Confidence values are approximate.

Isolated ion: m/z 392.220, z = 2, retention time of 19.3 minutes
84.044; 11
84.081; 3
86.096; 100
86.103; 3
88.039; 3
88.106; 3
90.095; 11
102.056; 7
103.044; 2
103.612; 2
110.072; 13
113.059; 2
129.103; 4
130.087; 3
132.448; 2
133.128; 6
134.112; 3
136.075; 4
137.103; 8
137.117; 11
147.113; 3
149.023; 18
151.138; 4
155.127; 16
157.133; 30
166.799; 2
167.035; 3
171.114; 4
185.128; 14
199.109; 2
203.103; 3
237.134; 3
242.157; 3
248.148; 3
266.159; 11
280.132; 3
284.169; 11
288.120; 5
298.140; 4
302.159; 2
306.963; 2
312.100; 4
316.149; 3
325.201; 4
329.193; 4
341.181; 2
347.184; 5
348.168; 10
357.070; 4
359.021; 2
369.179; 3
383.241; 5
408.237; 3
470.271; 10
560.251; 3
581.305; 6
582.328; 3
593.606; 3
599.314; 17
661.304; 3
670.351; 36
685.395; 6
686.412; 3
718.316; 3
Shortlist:
#1 LAESVEK(+8.01) 99%
Mods: a heavy SILAC label on K7 | Chemical formula: C27[13C]6H58N6[15N]2O13 | Monoisotopic mass: 782.4265 Da | Bond coverage: 6 of 6 | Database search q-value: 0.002 | Protein's organism: Homo sapiens | Measured neutral mass: 782.425 Da | Order taken from the database: none
Matched peaks: 84.044 imm E-H2O | 86.096 imm L/I | 102.056 imm E | 137.117 y1-H2O | 155.127 y1 | 157.133 a2 | 185.128 b2 | 266.159 y2-H2O | 284.169 y2 | 288.120 internal AES | 298.140 internal ESV-H2O | 316.149 internal ESV | 383.241 y3 | 470.271 y4 | 581.305 y5-H2O | 599.314 y5 | 670.351 y6

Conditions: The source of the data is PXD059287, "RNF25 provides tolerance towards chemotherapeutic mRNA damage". Species sampled: Homo sapiens. Experimental condition: strain: HAP1; material: cells; dose: 5 µM; time: 4 hours; extract: diGly (ubiquitin remnant) peptide enrichment. Proteolytic enzyme: trypsin. Setup: Q Exactive Plus, HCD.